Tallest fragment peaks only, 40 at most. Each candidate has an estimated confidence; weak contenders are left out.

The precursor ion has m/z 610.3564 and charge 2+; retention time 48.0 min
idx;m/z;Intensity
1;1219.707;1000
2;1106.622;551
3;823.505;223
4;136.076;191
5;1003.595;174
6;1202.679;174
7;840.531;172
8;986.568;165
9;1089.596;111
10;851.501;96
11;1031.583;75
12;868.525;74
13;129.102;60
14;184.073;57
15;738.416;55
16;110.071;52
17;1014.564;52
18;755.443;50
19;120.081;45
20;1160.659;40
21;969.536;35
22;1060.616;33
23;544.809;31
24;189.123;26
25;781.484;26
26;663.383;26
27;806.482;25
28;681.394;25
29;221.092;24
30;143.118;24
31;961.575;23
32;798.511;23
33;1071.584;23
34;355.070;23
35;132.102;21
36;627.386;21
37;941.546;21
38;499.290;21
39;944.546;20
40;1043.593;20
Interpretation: RRWKAGLYGL, probability 0.99
Elemental formula: C57H90N18O12
Calculated mass: 1218.6986 Da
Precursor error: -0.3 ppm
Matched intensity: 54%
Cleavages seen: 6 of 9
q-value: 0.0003
From protein: Fatty acid synthase (FASN, P49327)
Location: 38-47
Neutral mass: 1218.698 Da
Stretches of unproven order: R1-W3, A5-G6
Peak assignments: 132.102 is y1; 136.076 is Y immonium; 189.123 is y2; 499.290 is b3; 544.809 is b9²⁺; 627.386 is b4; 681.394 is b5-NH3; 738.416 is b6-NH3; 755.443 is b6; 840.531 is a7; 851.501 is b7-NH3; 868.525 is b7; 1003.595 is a8; 1014.564 is b8-NH3; 1031.583 is b8; 1071.584 is b9-NH3; 1219.707 is prec

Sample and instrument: The sample originates from Homo sapiens. Sample details: material: lung tumor tissue; clinical group: non-small cell lung carcinoma; extract: MHC class I immunoprecipitation (W6/32), eluted peptides. Enzyme: none (no digestion step). Data were collected on orbitrap.